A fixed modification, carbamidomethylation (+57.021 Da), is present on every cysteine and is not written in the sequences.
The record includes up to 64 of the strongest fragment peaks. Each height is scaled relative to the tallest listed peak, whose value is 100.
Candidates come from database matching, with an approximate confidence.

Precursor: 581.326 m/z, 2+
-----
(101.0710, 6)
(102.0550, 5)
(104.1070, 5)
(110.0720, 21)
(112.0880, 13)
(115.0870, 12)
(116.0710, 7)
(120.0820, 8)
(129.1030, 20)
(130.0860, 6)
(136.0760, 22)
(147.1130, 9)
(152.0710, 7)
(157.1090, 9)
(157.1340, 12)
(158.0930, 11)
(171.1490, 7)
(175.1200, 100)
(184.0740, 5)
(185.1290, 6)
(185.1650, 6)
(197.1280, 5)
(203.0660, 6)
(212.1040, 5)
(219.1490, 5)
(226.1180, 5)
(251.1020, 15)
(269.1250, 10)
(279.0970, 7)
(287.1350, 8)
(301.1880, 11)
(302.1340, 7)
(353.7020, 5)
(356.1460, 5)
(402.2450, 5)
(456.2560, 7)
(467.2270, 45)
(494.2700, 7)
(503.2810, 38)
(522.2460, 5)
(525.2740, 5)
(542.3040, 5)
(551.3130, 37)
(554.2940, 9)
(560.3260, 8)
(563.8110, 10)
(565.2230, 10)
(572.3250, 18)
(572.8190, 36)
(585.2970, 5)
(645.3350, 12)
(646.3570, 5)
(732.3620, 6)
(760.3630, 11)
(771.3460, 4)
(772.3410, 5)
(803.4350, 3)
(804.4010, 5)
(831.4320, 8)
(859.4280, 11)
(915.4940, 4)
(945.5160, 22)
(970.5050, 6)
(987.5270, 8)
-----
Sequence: ALRDEFVRR (firm)
PTMs: none | Elemental formula: C50H84N18O14 | Intensity explained: 38% | Bonds covered: 6 of 8 | From protein: Succinate--CoA ligase [ADP-forming] subunit alpha, mitochondrial (tca-8, Q9P727) | Residues: 322-330 | Organism: Neurospora crassa | Observed mass: 1160.637 Da
Explained peaks:
-----
(101.0710, 6) unknown
(102.0550, 5) E immonium
(104.1070, 5) unknown
(110.0720, 21) unknown
(112.0880, 13) R-NH3 immonium
(115.0870, 12) unknown
(116.0710, 7) unknown
(120.0820, 8) F immonium
(129.1030, 20) unknown
(130.0860, 6) unknown
(136.0760, 22) unknown
(147.1130, 9) unknown
(152.0710, 7) unknown
(157.1090, 9) y1-H2O
(157.1340, 12) a2
(158.0930, 11) y1-NH3
(171.1490, 7) unknown
(175.1200, 100) y1
(184.0740, 5) unknown
(185.1290, 6) b2
(185.1650, 6) unknown
(197.1280, 5) unknown
(203.0660, 6) unknown
(212.1040, 5) unknown
(219.1490, 5) unknown
(226.1180, 5) unknown
(251.1020, 15) unknown
(269.1250, 10) unknown
(279.0970, 7) unknown
(287.1350, 8) unknown
(301.1880, 11) unknown
(302.1340, 7) unknown
(353.7020, 5) y5^2
(356.1460, 5) unknown
(402.2450, 5) unknown
(456.2560, 7) b4
(467.2270, 45) unknown
(494.2700, 7) b8^2
(503.2810, 38) unknown
(522.2460, 5) unknown
(525.2740, 5) unknown
(542.3040, 5) unknown
(551.3130, 37) unknown
(554.2940, 9) unknown
(560.3260, 8) y4-NH3
(563.8110, 10) unknown
(565.2230, 10) unknown
(572.3250, 18) precursor-H2O^2
(572.8190, 36) precursor-NH3^2
(585.2970, 5) b5
(645.3350, 12) unknown
(646.3570, 5) unknown
(732.3620, 6) b6
(760.3630, 11) unknown
(771.3460, 4) unknown
(772.3410, 5) unknown
(803.4350, 3) a7
(804.4010, 5) y6-NH3
(831.4320, 8) b7
(859.4280, 11) unknown
(915.4940, 4) unknown
(945.5160, 22) unknown
(970.5050, 6) b8-NH3
(987.5270, 8) b8
-----

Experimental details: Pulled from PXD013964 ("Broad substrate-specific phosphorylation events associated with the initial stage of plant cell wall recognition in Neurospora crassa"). Species of origin: Neurospora crassa. Protease: trypsin. Spectra were acquired on Q Exactive.